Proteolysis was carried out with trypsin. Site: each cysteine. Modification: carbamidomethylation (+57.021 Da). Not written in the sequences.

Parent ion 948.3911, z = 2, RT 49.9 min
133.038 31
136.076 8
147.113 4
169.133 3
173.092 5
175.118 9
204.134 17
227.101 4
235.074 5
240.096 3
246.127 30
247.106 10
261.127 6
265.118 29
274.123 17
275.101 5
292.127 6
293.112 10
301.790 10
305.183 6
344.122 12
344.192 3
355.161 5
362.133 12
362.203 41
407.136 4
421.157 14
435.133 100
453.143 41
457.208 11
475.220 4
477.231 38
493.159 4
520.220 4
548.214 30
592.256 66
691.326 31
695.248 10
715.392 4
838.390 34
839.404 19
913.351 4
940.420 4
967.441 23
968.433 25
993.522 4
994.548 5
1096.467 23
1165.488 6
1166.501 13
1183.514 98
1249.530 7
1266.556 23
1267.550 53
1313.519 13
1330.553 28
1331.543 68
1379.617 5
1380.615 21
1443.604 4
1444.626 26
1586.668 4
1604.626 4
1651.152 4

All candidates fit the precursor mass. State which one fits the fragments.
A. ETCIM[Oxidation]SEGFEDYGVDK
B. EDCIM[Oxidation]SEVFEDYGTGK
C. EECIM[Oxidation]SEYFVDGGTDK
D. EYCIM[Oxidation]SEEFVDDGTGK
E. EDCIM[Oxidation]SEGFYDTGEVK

EYCIM[Oxidation]SEEFVDDGTGK, candidate D. For the b and y ions, the match counts are 1 for A, 4 for B, 5 for C, 15 for D and 1 for E.

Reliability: very high
Explained peaks: y1 (147.113), y2 (204.134), y3 (305.183), y4 (362.203), y5 (477.231), y6 (592.256), y7 (691.326), y8 (838.390), y9 (967.441), y10 (1096.467), y11 (1183.514), y12 (1330.553), y13 (1443.604), b2 (293.112), b3 (453.143), y4-H2O (344.192), y9-H2O++ (475.220), y11-H2O (1165.488), y11-NH3 (1166.501), y12-NH3 (1313.519), b2-H2O (275.101), b3-H2O (435.133), b4-H2O (548.214), b5-H2O (695.248), a2 (265.118), internal M[Oxidation]S (235.074), internal CI-CO (246.127), internal IM[Oxidation] (261.127), internal CI (274.123), internal CIM[Oxidation] (421.157), internal M[Oxidation]SEE (493.159), Imm-Y (136.076)